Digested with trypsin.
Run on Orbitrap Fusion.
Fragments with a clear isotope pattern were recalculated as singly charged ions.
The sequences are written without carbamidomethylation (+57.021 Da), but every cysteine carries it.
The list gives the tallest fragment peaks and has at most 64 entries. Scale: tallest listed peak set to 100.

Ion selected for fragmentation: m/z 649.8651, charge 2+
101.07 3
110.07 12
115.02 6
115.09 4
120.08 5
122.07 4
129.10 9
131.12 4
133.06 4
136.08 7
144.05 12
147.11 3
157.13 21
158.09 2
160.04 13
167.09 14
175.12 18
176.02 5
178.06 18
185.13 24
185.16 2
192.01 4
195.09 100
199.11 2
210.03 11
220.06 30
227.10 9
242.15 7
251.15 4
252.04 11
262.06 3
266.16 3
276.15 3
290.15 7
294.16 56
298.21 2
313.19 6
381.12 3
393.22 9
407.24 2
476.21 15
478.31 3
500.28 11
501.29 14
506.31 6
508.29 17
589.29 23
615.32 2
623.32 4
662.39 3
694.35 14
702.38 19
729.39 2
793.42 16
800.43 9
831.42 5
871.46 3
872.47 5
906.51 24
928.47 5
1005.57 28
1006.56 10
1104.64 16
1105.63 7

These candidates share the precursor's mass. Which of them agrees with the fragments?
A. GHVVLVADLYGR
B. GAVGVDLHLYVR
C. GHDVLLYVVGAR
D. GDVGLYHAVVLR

It's A: GHVVLVADLYGR. b and y ions matched in the spectrum: 12 for A, 1 for B, 3 for C and 1 for D.

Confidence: 0.99
Peak labels: 195.09 = b(2) | 294.16 = b(3) | 1005.57 = y(9) | 906.51 = y(8) | 175.12 = y(1) | 508.29 = y(4) | 793.42 = y(7) | 1104.64 = y(10) | 167.09 = a(2) | 694.35 = y(6) | 110.07 = imm H | 393.22 = b(4) | 136.08 = imm Y | 506.31 = b(5) | 623.32 = y(5) | 276.15 = b(3)-H2O | 266.16 = a(3) | 478.31 = a(5) | 158.09 = y(1)-NH3